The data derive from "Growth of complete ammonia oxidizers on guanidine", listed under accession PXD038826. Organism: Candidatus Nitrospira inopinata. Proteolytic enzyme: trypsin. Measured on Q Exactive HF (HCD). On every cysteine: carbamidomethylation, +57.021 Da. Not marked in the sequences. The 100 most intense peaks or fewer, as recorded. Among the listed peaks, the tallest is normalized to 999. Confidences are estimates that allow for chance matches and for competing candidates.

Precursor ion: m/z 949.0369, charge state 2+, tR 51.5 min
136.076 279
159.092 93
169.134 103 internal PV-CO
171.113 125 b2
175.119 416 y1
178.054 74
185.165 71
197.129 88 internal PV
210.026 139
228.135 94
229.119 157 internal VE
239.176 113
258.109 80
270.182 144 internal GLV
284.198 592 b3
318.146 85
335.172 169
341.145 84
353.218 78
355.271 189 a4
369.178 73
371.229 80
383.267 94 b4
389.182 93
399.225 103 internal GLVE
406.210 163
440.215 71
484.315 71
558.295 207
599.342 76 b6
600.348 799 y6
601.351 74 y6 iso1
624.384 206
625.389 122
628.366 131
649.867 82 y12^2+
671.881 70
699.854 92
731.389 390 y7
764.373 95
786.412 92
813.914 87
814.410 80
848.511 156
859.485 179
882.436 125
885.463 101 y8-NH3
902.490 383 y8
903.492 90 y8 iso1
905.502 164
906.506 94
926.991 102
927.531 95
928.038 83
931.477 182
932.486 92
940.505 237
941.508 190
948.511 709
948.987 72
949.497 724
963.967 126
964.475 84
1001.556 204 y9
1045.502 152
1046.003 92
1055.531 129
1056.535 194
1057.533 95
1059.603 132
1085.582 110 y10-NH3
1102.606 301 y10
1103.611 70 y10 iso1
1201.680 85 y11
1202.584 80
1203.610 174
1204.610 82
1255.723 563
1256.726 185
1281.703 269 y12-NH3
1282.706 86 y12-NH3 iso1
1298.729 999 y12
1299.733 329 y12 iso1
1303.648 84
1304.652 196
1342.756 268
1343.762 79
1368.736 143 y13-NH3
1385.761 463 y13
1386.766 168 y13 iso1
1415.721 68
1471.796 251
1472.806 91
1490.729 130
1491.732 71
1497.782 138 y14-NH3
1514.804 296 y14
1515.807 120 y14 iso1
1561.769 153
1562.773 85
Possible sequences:
1. LGLVESPVTVK[+43.0058]MPGGTLR: fairly high, 90%
Chemical formula: C83H145N23O25S
Mass error: +4.7 ppm
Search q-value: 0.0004
Protein: Diaminopimelate epimerase (dapF, A0A0S4KPH0)